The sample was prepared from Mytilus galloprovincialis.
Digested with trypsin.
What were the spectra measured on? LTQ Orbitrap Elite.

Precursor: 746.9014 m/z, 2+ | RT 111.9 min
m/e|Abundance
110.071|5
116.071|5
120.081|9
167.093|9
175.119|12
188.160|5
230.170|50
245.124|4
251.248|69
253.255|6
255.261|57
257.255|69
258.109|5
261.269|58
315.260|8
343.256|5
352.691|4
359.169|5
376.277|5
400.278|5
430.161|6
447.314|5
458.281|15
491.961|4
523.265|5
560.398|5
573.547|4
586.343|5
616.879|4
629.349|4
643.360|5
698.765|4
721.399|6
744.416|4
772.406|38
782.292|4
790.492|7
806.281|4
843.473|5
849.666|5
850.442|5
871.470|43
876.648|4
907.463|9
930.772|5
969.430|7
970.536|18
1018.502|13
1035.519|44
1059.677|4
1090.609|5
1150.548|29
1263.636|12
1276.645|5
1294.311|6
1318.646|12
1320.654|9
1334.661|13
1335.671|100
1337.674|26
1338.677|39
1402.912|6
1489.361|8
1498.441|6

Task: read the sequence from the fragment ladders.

With a charge of 2+, the precursor at m/z 746.9014 amounts to 1491.788 Da as a neutral molecule.

The y ladder begins at 19.018 (water plus a proton) and is read from the C-terminus:
y1 175.119: +156.101 = R
y(n) 523.265: +348.146 = residues not identified by this step
y(n) 721.399: +198.134 = a gap consistent with V + V
y(n) 850.442: +129.043 = a gap consistent with E
y(n) 907.463: +57.021 = G
y(n) 1035.519: +128.056 = Q
y(n) 1150.548: +115.029 = D
From the final y ion to the whole peptide (MH+): 342.25 = L/I with the terminal +229.16

b series, read from the N-terminus, starting from a proton (1.007):
b1 343.256: +342.249 = L/I with the terminal +229.16
b2 458.281: +115.025 = D
b3 586.343: +128.062 = Q
b4 643.360: +57.017 = G
b5 772.406: +129.046 = a gap consistent with E
b6 871.470: +99.064 = V
b7 970.536: +99.066 = V

Together the steps give [TMT6plex]-LDQG{129.046}VV{348.146}R, with each open stretch written as its mass. L stands for leucine or isoleucine, which have the same mass.

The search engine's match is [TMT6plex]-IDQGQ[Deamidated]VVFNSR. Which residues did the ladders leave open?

129.046 Da is Q[Deamidated], whose residues add up to 129.043.
348.146 Da is FNS, whose residues add up to 348.143.
Calculated mass 1491.788 Da; observed 1491.788 Da.

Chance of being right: 99%
Marked peaks: {"y1 +R": 175.119, "y4 +FNS": 523.265, "y6 +VV": 721.399, "y7 +Q[Deamidated]": 850.442, "y8 +G": 907.463, "y9 +Q": 1035.519, "y10 +D": 1150.548, "b1 +[TMT6plex]-I": 343.256, "b2 +D": 458.281, "b3 +Q": 586.343, "b4 +G": 643.360, "b5 +Q[Deamidated]": 772.406, "b6 +V": 871.470, "b7 +V": 970.536, "y2-NH3": 245.124, "y3-NH3": 359.169, "y6-NH3^2": 352.691, "y9-NH3": 1018.502, "a1": 315.260, "a6": 843.473, "imm. F": 120.081, "intact tag": 230.170}